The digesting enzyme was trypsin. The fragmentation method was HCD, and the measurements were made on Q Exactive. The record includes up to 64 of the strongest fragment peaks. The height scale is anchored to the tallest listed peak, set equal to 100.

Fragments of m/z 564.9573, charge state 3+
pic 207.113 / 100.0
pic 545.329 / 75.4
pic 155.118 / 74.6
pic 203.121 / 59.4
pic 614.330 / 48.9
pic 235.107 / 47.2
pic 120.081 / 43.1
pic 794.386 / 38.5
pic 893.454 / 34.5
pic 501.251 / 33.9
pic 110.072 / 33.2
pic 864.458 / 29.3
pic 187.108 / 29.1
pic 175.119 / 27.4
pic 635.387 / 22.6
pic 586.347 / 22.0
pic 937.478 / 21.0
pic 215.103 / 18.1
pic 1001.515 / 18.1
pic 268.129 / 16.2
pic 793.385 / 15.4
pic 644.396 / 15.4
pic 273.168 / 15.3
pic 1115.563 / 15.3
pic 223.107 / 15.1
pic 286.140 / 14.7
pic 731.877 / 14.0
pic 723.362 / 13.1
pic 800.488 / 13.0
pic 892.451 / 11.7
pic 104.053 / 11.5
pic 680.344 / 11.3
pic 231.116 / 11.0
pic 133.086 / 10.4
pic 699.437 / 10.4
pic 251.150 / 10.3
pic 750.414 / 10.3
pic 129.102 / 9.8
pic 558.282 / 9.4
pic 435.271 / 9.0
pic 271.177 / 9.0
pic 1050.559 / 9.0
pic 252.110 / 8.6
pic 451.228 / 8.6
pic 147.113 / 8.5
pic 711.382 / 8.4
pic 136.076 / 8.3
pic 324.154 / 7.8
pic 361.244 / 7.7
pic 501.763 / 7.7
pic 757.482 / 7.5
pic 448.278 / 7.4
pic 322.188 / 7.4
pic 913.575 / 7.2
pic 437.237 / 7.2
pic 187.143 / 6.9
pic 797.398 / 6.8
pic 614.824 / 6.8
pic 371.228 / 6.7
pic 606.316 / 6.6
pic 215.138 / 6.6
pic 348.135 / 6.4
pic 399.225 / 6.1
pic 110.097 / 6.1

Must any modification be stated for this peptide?
None.

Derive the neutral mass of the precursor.
Result 1691.850 Da; calc: (m/z − 1.00728) × 3.

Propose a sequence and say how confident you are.
1. VMSFLNHNDSIIFR [very high]

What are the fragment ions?
104.053 = M immonium, 110.072 = H immonium, 120.081 = F immonium, 175.119 = y1, 203.121 = a2, 231.116 = b2, 322.188 = y2, 435.271 = y3, 558.282 = y9++, 606.316 = y10-NH3++, 614.824 = y10++, 635.387 = y5, 723.362 = y12-NH3++, 731.877 = y12++, 750.414 = y6, 797.398 = y13++, 864.458 = y7, 1001.515 = y8, 1115.563 = y9

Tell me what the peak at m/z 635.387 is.
m/z 635.387 represents y5, namely the last 5 residues (SIIFR), charge 1+.

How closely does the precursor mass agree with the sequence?
theoretical_mz=564.9557; error=+2.8 ppm.